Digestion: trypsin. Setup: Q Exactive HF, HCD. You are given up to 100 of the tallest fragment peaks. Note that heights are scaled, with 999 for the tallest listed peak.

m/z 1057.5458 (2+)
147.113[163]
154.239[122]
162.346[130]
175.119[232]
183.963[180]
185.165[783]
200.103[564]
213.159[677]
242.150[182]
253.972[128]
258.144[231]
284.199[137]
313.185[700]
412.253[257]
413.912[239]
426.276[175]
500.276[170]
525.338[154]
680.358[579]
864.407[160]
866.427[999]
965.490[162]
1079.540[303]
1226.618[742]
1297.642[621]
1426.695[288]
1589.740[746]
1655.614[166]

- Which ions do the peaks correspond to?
  147.113 y1, 680.358 y5, 866.427 y7, 965.490 y8, 1079.540 y9, 1226.618 y10, 1297.642 y11, 1426.695 y12, 1589.740 y13, 213.159 b2, 284.199 b3, 412.253 b4, 525.338 b5, 258.144 y2-H2O, 500.276 y4-NH3, 185.165 a2, 200.103 int(AQ), 242.150 int(QL), 313.185 int(IAQ)

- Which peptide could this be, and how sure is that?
  VIAQLYEAFNVGEYQLEK
ID confidence: almost certain

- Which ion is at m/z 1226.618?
  m/z 1226.618, ion y10, the last 10 residues (FNVGEYQLEK), charge 1+.

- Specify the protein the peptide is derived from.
  Calcium uniporter protein, mitochondrial (MCU, Q8IQ70), residues 181 to 198.

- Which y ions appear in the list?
  y1, y5, y7, y8, y9, y10, y11, y12 and y13.

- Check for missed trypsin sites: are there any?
  None present.